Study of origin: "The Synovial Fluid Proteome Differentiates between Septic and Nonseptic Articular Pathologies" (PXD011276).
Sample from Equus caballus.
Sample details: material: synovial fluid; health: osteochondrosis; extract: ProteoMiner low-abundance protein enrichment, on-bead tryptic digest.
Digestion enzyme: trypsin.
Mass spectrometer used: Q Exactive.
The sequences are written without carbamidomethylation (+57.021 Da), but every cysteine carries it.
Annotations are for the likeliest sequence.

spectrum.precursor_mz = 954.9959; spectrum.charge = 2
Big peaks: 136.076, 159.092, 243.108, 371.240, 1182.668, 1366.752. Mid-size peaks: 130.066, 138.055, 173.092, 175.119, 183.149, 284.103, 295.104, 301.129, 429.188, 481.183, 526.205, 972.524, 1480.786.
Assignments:
159.092	immonium W
175.119	y1
243.108	b3
301.129	int. WN
371.240	y3
429.188	b4
526.205	b5-NH3
972.524	y8
1182.668	y10
1366.752	y12
1480.786	y13
Top candidate: GGQWNPSPLSIQCIPVR (0.90)
PTMs: only the fixed ones | Chemical formula: C84H133N25O24S | Error: +5.1 ppm | Share of listed intensity explained: 71% | Bonds covered: 7 of 16 | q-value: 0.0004 | Protein: Sushi, von Willebrand factor type A, EGF and pentraxin domain-containing protein 1 (SVEP1, F6Z058) | Residues: 2128-2144 | Measured neutral mass: 1907.977 Da